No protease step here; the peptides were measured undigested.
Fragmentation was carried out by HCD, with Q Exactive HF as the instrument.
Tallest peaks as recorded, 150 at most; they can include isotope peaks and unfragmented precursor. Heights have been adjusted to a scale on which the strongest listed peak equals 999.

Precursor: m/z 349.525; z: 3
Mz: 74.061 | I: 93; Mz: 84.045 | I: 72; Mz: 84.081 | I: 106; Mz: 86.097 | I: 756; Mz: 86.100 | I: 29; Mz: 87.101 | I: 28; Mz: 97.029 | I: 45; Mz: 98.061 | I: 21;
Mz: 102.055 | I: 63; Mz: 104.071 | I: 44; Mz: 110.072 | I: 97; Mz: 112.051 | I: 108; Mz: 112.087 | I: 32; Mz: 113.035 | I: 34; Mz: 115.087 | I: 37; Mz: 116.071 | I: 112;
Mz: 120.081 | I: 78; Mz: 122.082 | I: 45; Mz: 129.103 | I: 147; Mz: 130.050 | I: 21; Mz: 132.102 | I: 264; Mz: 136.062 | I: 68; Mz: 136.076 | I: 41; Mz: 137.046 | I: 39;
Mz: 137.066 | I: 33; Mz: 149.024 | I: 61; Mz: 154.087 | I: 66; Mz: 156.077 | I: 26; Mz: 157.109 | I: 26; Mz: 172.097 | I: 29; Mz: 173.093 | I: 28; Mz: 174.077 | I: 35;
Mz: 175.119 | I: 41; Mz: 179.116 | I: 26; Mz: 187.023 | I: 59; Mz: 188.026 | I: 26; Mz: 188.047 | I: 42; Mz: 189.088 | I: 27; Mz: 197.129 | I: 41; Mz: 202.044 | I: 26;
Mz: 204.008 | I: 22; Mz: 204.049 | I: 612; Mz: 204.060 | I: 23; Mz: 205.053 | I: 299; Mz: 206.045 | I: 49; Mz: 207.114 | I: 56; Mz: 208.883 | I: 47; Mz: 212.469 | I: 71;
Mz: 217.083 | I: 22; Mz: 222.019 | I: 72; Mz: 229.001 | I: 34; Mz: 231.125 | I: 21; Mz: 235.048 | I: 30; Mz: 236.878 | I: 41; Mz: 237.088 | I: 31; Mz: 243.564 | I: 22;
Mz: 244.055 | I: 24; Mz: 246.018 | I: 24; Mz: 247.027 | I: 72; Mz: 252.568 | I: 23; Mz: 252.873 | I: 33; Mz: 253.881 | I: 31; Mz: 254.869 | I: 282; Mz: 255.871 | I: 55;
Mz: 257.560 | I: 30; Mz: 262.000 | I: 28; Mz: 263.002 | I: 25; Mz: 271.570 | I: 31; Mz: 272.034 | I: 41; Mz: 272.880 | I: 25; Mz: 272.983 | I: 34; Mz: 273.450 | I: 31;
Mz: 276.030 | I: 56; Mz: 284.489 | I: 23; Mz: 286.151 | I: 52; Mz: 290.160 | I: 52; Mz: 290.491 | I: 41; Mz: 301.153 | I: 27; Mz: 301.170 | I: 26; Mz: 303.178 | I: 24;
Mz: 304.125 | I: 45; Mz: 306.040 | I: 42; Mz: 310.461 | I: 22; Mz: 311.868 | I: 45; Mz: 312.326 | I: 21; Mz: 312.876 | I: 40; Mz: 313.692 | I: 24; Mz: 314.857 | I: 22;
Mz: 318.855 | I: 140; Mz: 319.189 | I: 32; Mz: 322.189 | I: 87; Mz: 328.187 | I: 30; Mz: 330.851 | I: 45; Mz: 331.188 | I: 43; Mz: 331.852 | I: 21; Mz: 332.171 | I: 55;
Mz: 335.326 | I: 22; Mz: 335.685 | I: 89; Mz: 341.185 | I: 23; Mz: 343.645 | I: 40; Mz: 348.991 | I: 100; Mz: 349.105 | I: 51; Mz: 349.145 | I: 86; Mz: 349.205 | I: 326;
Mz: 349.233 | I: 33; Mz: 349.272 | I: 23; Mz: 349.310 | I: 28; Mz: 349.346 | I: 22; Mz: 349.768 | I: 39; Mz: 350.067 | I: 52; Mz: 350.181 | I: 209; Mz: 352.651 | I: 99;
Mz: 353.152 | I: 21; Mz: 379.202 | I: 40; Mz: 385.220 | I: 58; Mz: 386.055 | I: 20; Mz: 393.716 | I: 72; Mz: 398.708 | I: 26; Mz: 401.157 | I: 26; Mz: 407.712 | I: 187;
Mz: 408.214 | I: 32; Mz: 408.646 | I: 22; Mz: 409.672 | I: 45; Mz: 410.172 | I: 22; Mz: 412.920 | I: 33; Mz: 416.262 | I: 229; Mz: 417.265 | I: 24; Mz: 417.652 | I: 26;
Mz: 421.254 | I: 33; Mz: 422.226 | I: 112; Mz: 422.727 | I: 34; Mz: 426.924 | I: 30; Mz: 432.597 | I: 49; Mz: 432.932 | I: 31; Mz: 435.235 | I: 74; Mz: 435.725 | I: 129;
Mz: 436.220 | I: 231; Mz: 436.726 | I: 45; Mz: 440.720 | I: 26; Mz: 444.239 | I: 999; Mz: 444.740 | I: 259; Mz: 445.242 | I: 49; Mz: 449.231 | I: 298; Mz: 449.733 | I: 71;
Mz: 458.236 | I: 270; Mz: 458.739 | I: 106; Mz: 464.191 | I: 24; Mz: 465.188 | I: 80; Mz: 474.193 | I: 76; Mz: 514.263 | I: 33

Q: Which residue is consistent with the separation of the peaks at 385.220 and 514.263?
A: Gap of 129.043 observed, consistent with residue mass 129.043 for glutamate (E).

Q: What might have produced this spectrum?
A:
  REVERSGTL, 0.99

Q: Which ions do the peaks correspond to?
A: immonium L/I (86.097); b8-H2O²⁺ (449.231); b8²⁺ (458.236); y1 (132.102); b7²⁺ (407.712); b8²⁺+i (458.739); immonium T (74.061); b5²⁺ (335.685); immonium E-H2O (84.045); b8-H2O²⁺+i (449.733); immonium E (102.055); b3 (385.220); b2 (286.151); b6²⁺ (379.202); b4 (514.263); immonium R-NH3 (112.087); b7²⁺+i (408.214); immonium L/I+i (87.101); b7-H2O²⁺ (398.708)

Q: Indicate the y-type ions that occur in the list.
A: y1.

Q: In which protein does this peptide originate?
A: NAD(+) hydrolase SARM1 (SARM1, Q6SZW1), residues 285 to 293.